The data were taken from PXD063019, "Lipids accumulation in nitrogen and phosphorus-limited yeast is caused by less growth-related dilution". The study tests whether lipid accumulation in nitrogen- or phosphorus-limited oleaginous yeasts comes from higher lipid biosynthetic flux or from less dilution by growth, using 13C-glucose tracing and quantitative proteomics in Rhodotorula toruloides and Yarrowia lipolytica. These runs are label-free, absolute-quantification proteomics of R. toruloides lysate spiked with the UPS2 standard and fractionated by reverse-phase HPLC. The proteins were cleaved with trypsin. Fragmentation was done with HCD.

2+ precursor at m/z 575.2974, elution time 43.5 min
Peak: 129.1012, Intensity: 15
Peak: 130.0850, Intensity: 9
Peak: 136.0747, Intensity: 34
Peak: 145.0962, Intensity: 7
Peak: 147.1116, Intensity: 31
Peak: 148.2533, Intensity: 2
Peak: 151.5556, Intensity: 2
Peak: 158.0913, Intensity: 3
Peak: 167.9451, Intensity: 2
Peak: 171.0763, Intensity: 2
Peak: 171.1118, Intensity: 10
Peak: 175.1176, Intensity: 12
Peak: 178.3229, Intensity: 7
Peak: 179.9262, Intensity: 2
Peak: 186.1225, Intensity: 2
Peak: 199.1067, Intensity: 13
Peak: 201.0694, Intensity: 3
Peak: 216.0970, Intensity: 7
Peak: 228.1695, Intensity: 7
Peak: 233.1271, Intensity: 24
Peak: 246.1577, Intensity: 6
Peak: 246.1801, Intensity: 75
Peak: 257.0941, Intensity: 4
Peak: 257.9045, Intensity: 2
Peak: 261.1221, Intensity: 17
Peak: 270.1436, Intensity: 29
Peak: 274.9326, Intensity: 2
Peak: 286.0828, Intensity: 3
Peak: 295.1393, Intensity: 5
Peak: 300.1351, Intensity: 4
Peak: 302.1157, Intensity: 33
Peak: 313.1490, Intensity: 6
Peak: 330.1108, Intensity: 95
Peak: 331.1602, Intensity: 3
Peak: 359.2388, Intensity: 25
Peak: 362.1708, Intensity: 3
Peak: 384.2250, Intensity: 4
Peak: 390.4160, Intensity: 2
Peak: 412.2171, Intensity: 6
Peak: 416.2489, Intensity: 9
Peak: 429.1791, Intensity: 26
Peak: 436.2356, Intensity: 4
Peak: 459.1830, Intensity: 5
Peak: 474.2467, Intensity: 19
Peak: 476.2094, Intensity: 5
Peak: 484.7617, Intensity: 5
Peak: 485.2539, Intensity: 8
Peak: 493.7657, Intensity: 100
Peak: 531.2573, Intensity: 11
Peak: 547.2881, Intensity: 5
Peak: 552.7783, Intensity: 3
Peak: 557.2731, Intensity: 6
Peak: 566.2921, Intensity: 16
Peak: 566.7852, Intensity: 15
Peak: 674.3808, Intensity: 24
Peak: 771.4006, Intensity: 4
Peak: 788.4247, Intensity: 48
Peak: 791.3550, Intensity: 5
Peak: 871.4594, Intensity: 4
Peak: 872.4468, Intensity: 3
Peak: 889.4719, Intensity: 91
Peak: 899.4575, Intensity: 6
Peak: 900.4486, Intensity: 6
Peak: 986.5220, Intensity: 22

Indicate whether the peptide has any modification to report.
No, there is none to report.

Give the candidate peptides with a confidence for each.
YPTNVTDIAR
Probability correct: 0.99

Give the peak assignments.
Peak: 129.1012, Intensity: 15 n/a
Peak: 130.0850, Intensity: 9 n/a
Peak: 136.0747, Intensity: 34 immonium Y
Peak: 145.0962, Intensity: 7 n/a
Peak: 147.1116, Intensity: 31 n/a
Peak: 148.2533, Intensity: 2 n/a
Peak: 151.5556, Intensity: 2 n/a
Peak: 158.0913, Intensity: 3 y1-17
Peak: 167.9451, Intensity: 2 n/a
Peak: 171.0763, Intensity: 2 n/a
Peak: 171.1118, Intensity: 10 internal PT-28
Peak: 175.1176, Intensity: 12 y1
Peak: 178.3229, Intensity: 7 n/a
Peak: 179.9262, Intensity: 2 n/a
Peak: 186.1225, Intensity: 2 n/a
Peak: 199.1067, Intensity: 13 internal PT
Peak: 201.0694, Intensity: 3 n/a
Peak: 216.0970, Intensity: 7 internal TN
Peak: 228.1695, Intensity: 7 n/a
Peak: 233.1271, Intensity: 24 a2
Peak: 246.1577, Intensity: 6 y2
Peak: 246.1801, Intensity: 75 n/a
Peak: 257.0941, Intensity: 4 n/a
Peak: 257.9045, Intensity: 2 n/a
Peak: 261.1221, Intensity: 17 b2
Peak: 270.1436, Intensity: 29 n/a
Peak: 274.9326, Intensity: 2 n/a
Peak: 286.0828, Intensity: 3 n/a
Peak: 295.1393, Intensity: 5 internal PTN-18
Peak: 300.1351, Intensity: 4 n/a
Peak: 302.1157, Intensity: 33 n/a
Peak: 313.1490, Intensity: 6 internal PTN
Peak: 330.1108, Intensity: 95 n/a
Peak: 331.1602, Intensity: 3 n/a
Peak: 359.2388, Intensity: 25 y3
Peak: 362.1708, Intensity: 3 b3
Peak: 384.2250, Intensity: 4 n/a
Peak: 390.4160, Intensity: 2 n/a
Peak: 412.2171, Intensity: 6 internal PTNV
Peak: 416.2489, Intensity: 9 n/a
Peak: 429.1791, Intensity: 26 n/a
Peak: 436.2356, Intensity: 4 y8-18^2
Peak: 459.1830, Intensity: 5 b4-17
Peak: 474.2467, Intensity: 19 n/a
Peak: 476.2094, Intensity: 5 b4
Peak: 484.7617, Intensity: 5 y9-18^2
Peak: 485.2539, Intensity: 8 y9-17^2
Peak: 493.7657, Intensity: 100 y9^2
Peak: 531.2573, Intensity: 11 n/a
Peak: 547.2881, Intensity: 5 n/a
Peak: 552.7783, Intensity: 3 n/a
Peak: 557.2731, Intensity: 6 b5-18
Peak: 566.2921, Intensity: 16 p-18^2
Peak: 566.7852, Intensity: 15 p-17^2
Peak: 674.3808, Intensity: 24 y6
Peak: 771.4006, Intensity: 4 y7-17
Peak: 788.4247, Intensity: 48 y7
Peak: 791.3550, Intensity: 5 b7
Peak: 871.4594, Intensity: 4 y8-18
Peak: 872.4468, Intensity: 3 y8-17
Peak: 889.4719, Intensity: 91 y8
Peak: 899.4575, Intensity: 6 n/a
Peak: 900.4486, Intensity: 6 n/a
Peak: 986.5220, Intensity: 22 y9

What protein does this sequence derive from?
RHTO0S13e03136g1_1 (RHTO0S_13e03136g, A0A061BAE6, Rhodotorula toruloides), residues 201 to 210; the same sequence is also encoded elsewhere (other genes: 1).

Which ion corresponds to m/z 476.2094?
Assignment for m/z 476.2094: b4, i.e. the first 4 residues (YPTN), charge 1+.

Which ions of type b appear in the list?
b2, b3, b4 and b7.